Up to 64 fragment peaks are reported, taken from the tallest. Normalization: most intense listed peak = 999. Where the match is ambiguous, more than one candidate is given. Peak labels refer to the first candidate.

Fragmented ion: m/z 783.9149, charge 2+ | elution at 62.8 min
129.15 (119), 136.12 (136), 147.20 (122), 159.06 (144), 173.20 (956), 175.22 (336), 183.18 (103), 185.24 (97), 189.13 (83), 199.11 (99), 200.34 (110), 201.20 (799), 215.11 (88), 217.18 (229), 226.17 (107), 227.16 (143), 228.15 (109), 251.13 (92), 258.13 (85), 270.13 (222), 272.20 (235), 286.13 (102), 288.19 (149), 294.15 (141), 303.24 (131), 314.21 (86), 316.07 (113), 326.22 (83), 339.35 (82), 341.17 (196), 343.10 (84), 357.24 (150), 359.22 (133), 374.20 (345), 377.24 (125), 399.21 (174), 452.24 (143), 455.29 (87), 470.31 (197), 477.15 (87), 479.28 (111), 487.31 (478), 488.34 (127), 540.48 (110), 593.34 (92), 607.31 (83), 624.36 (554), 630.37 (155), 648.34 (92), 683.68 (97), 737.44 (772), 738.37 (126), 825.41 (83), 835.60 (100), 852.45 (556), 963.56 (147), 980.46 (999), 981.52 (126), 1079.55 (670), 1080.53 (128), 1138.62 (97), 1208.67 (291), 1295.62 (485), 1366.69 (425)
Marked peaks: 980.46 is y8 | 173.20 is a2 | 201.20 is b2 | 737.44 is y6 | 1079.55 is y9 | 852.45 is y7 | 624.36 is y5 | 1295.62 is y11 | 487.31 is y4 | 1366.69 is y12 | 374.20 is y3 | 175.22 is y1 | 1208.67 is y10 | 272.20 is b3 | 470.31 is y4-NH3 or b5-H2O | 341.17 is b4-H2O | 357.24 is y3-NH3 | 359.22 is b4 | 303.24 is y2 | 981.52 is y8 isotope | 738.37 is y6 isotope | 540.48 is y9^2 | 183.18 is b2-H2O | 286.13 is y2-NH3 | 648.34 is y11^2 | 607.31 is y5-NH3
Proposed peptides:
1. SLASEVQDLHLAQR 99%
Modified residues: none | Elemental formula: C66H111N21O23 | Calculated mass: 1565.8162 Da | Explained intensity: 68% | Bond coverage: 12 of 13 | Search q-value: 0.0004 | From protein: Membrane-bound acylglycerophosphatidylinositol O-acyltransferase MBOAT7 (MBOAT7, Q96N66) | Position in protein: 114-127 | Taxon: Homo sapiens | Measured neutral mass: 1565.815 Da | Termini: one end was not made by the enzyme | Order taken from the database: S1-L2

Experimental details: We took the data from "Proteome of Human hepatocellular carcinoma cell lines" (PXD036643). The sample is from Homo sapiens. Sample conditions: run type: fraction series; strain: HCCLM3; material: cultured cells; health: hepatocellular carcinoma; medium: DMEM with 10% fetal bovine serum; extract: whole-cell lysate tryptic peptides, high-pH reversed-phase fractionated; fraction: 5. The proteins were cleaved with trypsin. For these measurements the instrument was Q Exactive HF and fragmentation was done by HCD. Fragment m/z values are accurate only to about 0.5.